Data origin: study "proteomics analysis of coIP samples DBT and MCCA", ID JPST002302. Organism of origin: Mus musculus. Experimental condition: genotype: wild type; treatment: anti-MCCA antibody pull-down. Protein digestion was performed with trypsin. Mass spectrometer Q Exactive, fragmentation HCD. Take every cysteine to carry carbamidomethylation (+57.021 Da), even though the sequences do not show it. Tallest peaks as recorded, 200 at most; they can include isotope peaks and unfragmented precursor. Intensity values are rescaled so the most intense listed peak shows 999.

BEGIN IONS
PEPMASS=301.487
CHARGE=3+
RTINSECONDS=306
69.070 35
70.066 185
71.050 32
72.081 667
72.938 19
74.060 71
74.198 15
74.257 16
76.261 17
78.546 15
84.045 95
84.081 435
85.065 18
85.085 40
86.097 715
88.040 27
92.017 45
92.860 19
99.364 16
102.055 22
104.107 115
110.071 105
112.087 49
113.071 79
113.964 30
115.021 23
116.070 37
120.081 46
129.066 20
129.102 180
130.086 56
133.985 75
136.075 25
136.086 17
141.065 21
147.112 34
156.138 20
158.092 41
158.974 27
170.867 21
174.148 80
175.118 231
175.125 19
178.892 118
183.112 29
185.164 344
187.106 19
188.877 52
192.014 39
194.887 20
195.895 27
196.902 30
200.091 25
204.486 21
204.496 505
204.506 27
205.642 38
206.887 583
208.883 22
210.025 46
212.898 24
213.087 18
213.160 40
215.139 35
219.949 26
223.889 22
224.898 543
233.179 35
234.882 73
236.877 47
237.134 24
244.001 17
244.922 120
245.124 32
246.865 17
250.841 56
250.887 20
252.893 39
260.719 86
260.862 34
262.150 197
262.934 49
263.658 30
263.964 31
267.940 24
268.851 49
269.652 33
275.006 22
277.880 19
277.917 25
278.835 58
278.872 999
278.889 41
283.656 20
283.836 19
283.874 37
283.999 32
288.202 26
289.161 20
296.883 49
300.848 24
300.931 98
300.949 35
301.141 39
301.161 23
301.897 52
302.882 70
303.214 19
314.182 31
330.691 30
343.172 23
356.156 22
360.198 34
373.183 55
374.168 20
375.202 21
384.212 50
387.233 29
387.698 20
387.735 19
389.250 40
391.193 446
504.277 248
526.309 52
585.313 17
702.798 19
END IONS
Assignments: 74.060 is imm(T); 86.097 is imm(L/I); 110.071 is imm(H); 112.087 is imm(R-NH3); 129.066 is b2+; 158.092 is y1-NH3+; 175.118 is y1+; 263.658 is y4++; 288.202 is y2+; 314.182 is y5++; 387.698 is y6++; 389.250 is y3+; 526.309 is y4+
Candidate: AGM[+15.9949]THTLR, probability 90%
Theoretical neutral mass: 901.4440 Da | Matched intensity: 14% | Bond coverage: 6 of 7 | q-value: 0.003 | Species: Mus musculus | Neutral mass: 901.439 Da | Residues the ladder does not order: A1-G2